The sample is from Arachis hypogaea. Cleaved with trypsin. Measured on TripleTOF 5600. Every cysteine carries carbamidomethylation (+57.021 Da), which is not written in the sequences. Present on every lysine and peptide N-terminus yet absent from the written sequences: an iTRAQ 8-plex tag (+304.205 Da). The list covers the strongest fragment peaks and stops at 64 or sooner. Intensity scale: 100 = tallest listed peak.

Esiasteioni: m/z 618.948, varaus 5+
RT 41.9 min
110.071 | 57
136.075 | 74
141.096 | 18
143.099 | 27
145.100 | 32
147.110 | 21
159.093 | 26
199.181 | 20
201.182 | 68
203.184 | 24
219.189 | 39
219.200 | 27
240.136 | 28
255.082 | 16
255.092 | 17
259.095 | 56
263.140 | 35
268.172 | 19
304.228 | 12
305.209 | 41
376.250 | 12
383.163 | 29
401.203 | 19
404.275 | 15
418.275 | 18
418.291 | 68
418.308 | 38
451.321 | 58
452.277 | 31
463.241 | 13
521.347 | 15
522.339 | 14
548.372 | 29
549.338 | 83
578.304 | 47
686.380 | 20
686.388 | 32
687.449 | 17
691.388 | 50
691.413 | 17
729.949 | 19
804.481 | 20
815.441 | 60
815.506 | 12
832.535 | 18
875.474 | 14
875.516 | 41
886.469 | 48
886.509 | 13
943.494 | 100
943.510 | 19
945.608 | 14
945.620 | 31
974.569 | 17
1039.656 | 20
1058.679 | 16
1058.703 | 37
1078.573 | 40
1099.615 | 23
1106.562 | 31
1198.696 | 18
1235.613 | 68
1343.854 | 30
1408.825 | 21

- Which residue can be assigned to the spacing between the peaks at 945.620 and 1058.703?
  Gap: 113.083 | Match: leucine or isoleucine (L/I) | Residue mass: 113.084

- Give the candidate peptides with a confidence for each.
  LMHEAGYEIGNLDATLILQRPK
Posterior probability: 99%
Next best: nothing close

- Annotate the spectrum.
  110.071 imm. H | 136.075 imm. Y | 401.203 internal LDAT | 418.291 b1 | 451.321 y1 | 463.241 b6-H2O²⁺ | 521.347 a2 | 548.372 y2 | 549.338 b2 | 686.388 b3 | 687.449 y3-NH3 | 729.949 y10²⁺ | 815.441 b4 | 815.506 y4-NH3 | 832.535 y4 | 886.469 b5 | 943.494 b6 | 945.620 y5 | 1058.703 y6 | 1078.573 a7 | 1106.562 b7 | 1235.613 b8 | 1343.854 y9

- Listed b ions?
  b1, b2, b3, b4, b5, b6, b7 and b8.

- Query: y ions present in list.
  y1, y2, y4, y5, y6, y9 and y10.

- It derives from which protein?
  2-C-methyl-D-erythritol 2,4-cyclodiphosphate synthase (Ahy_B05g078920, A0A444Z8G1), residues 232 to 253; it is shared, with other genes numbering 1.

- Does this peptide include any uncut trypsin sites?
  Zero.